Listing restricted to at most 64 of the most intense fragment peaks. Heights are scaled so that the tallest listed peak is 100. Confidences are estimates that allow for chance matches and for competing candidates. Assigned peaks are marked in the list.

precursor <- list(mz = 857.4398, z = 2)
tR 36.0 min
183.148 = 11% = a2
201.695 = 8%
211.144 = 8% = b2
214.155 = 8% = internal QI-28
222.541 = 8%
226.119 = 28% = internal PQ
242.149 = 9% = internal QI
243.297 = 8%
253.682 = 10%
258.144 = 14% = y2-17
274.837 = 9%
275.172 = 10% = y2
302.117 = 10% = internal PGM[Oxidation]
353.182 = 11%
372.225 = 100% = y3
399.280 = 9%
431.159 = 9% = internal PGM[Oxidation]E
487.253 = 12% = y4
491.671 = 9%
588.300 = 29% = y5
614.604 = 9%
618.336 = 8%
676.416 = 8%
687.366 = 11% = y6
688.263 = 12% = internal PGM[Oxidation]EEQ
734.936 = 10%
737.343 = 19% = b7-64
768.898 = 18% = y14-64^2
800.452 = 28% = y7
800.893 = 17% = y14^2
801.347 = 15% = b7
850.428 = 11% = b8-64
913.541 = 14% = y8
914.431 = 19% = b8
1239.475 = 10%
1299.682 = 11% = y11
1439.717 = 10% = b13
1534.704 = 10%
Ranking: {"IPGM[Oxidation]EEQIIVTDPQK": 0.99}
Molecular formula: C74H124N18O26S
Theoretical neutral mass: 1712.8655 Da
Organism: Chlorobaculum tepidum

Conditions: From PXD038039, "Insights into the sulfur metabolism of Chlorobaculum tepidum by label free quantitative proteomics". Organism: Chlorobaculum tepidum TLS. The sample: material: extracellular sulfur globules; time: 20 hours post incubation. The enzyme used for digestion was trypsin. The technique used to fragment the peptides was HCD.